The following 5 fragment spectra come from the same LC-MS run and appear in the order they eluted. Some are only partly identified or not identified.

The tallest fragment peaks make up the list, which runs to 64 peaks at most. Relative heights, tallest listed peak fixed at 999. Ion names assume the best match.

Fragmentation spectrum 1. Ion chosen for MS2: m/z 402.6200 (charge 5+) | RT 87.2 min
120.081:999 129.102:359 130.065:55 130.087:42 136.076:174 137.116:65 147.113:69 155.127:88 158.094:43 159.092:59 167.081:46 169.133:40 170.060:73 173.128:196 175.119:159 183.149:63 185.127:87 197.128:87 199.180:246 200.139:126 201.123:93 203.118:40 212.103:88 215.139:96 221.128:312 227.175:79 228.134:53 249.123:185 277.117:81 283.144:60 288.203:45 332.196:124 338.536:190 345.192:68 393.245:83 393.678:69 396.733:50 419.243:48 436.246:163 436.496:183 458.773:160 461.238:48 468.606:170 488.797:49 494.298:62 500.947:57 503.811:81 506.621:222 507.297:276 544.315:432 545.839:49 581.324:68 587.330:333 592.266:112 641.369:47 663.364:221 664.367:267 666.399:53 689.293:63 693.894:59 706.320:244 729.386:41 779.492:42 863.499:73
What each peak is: 175.119 -> y(1) +R; 288.203 -> y(2) +L; 419.243 -> y(3) +M; 458.773 -> y(7)++; 507.297 -> y(8)++ +P; 338.536 -> y(8)+++; 468.606 -> y(11)+++ +PRH; 249.123 -> b(2) +TF; 158.094 -> y(1)-NH3; 693.894 -> y(11)-NH3++; 221.128 -> a(2); 120.081 -> immonium F
Sequences that fit:
1. TFEIN(deam)PRHPLIRDMLR [high, 85%]
Order not fixed by the main ion series: T1-F2, E3-N5, P6-H8, L10-D13

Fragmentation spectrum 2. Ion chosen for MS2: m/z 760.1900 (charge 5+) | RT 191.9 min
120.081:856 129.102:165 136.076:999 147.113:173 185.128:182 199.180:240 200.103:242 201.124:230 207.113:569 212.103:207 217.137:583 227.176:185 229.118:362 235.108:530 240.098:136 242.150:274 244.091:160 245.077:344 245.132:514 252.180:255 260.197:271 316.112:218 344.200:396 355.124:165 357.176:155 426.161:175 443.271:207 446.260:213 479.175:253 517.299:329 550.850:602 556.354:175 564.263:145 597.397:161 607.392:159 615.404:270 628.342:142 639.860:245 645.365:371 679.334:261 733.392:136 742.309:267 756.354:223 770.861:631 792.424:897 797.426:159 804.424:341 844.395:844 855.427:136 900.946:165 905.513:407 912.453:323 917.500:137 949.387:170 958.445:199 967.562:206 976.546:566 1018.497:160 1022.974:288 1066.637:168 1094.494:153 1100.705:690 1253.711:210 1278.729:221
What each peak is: 147.113 -> y(1) +K; 260.197 -> y(2) +L; 446.260 -> y(4) +GE; 517.299 -> y(5) +A; 792.424 -> y(7) +FQ; 905.513 -> y(8) +L; 976.546 -> y(9) +A; 245.132 -> b(2) +ML; 344.200 -> b(3) +V; 443.271 -> b(4) +V; 556.354 -> b(5) +L; 1253.711 -> b(11); 733.392 -> b(13)++ +PD; 797.426 -> b(15)++ +AG; 129.102 -> y(1)-H2O; 217.137 -> a(2); 242.150 -> int. AGI; 244.091 -> int. DAG; 316.112 -> int. DEA; 357.176 -> int. QVE; 120.081 -> immonium F
Sequences that fit:
1. MLVVLLQANRDPDAGIDEAQVEQDAQALFQAGELK via the M+1 peak [moderate, 75%]

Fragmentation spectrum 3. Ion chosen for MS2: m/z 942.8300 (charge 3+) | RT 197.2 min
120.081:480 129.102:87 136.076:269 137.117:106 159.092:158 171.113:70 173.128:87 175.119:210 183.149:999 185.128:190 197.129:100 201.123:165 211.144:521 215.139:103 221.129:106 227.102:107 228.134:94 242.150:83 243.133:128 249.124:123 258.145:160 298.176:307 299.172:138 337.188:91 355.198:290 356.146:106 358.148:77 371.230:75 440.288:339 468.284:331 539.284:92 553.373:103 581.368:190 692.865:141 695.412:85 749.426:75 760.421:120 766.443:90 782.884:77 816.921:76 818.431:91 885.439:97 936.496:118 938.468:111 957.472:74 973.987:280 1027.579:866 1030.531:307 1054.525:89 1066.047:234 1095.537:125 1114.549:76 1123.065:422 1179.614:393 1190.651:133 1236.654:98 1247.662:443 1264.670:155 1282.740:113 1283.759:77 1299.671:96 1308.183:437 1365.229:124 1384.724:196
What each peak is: 175.119 -> y(1) +R; 760.421 -> y(6); 1027.579 -> y(9) +PGI; 1190.651 -> y(10) +Y; 1247.662 -> y(11) +G; 1384.724 -> y(12) +H; 692.865 -> y(12)++; 816.921 -> y(14)++ +TF; 938.468 -> y(16)++ +QD; 973.987 -> y(17)++ +A; 1030.531 -> y(18)++ +L; 1066.047 -> y(19)++ +A; 1123.065 -> y(20)++ +N; 1179.614 -> y(21)++ +L; 1264.670 -> y(23)++ +GL; 1308.183 -> y(24)++ +S; 211.144 -> b(2) +PL; 298.176 -> b(3) +S; 355.198 -> b(4) +G; 468.284 -> b(5) +L; 581.368 -> b(6) +L; 695.412 -> b(7) +N; 766.443 -> b(8) +A; 818.431 -> b(16)++; 1114.549 -> y(20)-NH3++; 1299.671 -> y(24)-NH3++; 337.188 -> b(4)-H2O; 749.426 -> b(8)-NH3; 183.149 -> a(2); 440.288 -> a(5); 553.373 -> a(6); 936.496 -> precursor-H2O+++; 171.113 -> int. GL; 173.128 -> int. LS-CO; 185.128 -> int. AL; 197.129 -> int. IT-H2O; 201.123 -> int. LS; 215.139 -> int. IT; 221.129 -> int. TF-CO; 228.134 -> int. LN; 243.133 -> int. EL; 249.124 -> int. TF; 258.145 -> int. LSG; 299.172 -> int. LNA; 371.230 -> int. LSGL; 120.081 -> immonium F; 136.076 -> immonium Y
Sequences that fit:
1. PLSGLLNALAQDTFHGYPGITEELLR via the M+1 peak [high, 90%]
Order not fixed by the main ion series: P1-L2, Q11-D12, T13-F14, P18-I20, T21-L25

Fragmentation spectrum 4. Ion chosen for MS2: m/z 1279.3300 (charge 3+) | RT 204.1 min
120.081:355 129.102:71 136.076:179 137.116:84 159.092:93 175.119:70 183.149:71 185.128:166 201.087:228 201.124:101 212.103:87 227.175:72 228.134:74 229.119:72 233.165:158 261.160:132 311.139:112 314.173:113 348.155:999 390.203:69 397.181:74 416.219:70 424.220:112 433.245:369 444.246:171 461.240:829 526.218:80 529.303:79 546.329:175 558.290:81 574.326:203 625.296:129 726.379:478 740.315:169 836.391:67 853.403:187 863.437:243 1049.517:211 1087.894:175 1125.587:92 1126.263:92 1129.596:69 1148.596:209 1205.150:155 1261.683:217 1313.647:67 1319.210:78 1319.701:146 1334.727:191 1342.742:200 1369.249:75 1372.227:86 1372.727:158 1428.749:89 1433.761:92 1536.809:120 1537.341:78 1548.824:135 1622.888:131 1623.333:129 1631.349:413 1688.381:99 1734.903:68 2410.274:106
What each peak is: 444.246 -> y(4); 558.290 -> y(5) +N; 726.379 -> y(7) +PA; 863.437 -> y(8) +H; 1049.517 -> y(9) +W; 1148.596 -> y(10) +V; 1261.683 -> y(11) +I; 1548.824 -> y(14) +SSL; 1734.903 -> y(16) +SV; 1205.150 -> y(22)++; 1319.210 -> y(24)++ +DL; 1631.349 -> y(30)++; 201.087 -> b(2) +AE; 348.155 -> b(3) +F; 461.240 -> b(4) +I; 574.326 -> b(5) +L; 1313.647 -> b(12); 129.102 -> y(1)-H2O; 433.245 -> a(4); 546.329 -> a(5); 201.124 -> int. IS; 212.103 -> int. PN; 227.175 -> int. IL; 229.119 -> int. EV; 233.165 -> int. FI-CO; 261.160 -> int. FI; 390.203 -> int. EFI; 397.181 -> int. PNGQ; 625.296 -> int. PNGQEV; 120.081 -> immonium F; 136.076 -> immonium Y; 159.092 -> immonium W; 1319.701 -> y(24)++ iso1
Sequences that fit:
1. AEFILPNGQEVDLPISYLTSVSSLIVWHPANPAEK via the M+1 peak [low, 60%]
2. AEFILPN(deam)GQEVDLPISYLTSVSSLIVWHPANPAEK [very low, 25%]

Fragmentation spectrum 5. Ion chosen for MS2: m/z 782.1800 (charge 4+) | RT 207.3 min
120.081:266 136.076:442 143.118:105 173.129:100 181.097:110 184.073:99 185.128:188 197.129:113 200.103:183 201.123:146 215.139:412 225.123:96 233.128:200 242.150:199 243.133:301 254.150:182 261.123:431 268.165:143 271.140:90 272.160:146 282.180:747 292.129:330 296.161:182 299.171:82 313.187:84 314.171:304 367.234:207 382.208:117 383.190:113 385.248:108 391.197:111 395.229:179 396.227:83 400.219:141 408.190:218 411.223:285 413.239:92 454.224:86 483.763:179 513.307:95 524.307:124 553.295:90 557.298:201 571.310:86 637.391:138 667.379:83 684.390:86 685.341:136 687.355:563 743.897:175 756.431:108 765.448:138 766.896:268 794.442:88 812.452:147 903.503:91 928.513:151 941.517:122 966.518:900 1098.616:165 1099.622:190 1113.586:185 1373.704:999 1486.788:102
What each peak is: 685.341 -> y(5); 966.518 -> y(8) +PAI; 483.763 -> y(8)++; 1113.586 -> y(9) +F; 557.298 -> y(9)++; 1373.704 -> y(11) +PY; 687.355 -> y(11)++; 1486.788 -> y(12) +L; 743.897 -> y(12)++; 243.133 -> b(2) +EL; 314.171 -> b(3) +A; 413.239 -> b(4) +V; 571.310 -> b(6) +SA; 684.390 -> b(7) +L; 812.452 -> b(9) +GA; 225.123 -> b(2)-H2O; 296.161 -> b(3)-H2O; 395.229 -> b(4)-H2O; 553.295 -> b(6)-H2O; 794.442 -> b(9)-H2O; 215.139 -> a(2); 173.129 -> int. SL-CO; 185.128 -> int. LA; 200.103 -> int. AQ; 201.123 -> int. SL; 233.128 -> int. PY-CO; 242.150 -> int. ALG; 254.150 -> int. SAL-H2O; 261.123 -> int. PY; 271.140 -> int. AAQ; 272.160 -> int. SAL; 282.180 -> int. PAI; 313.187 -> int. ALGA; 400.219 -> int. QASL; 408.190 -> int. PYF; 120.081 -> immonium F; 136.076 -> immonium Y
Sequences that fit:
1. ELAVSALGAIATAAQASLLPYFPAIMEHLR via the M+1 peak [high, 90%]
Order not fixed by the main ion series: E1-L2, S5-A6, G8-A9, I10-L18, P20-Y21, P23-I25, M26-R30

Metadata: The sample material stems from Homo sapiens. Experimental condition: material: cells. Proteins were cut into peptides with trypsin. The spectra were recorded with HCD fragmentation.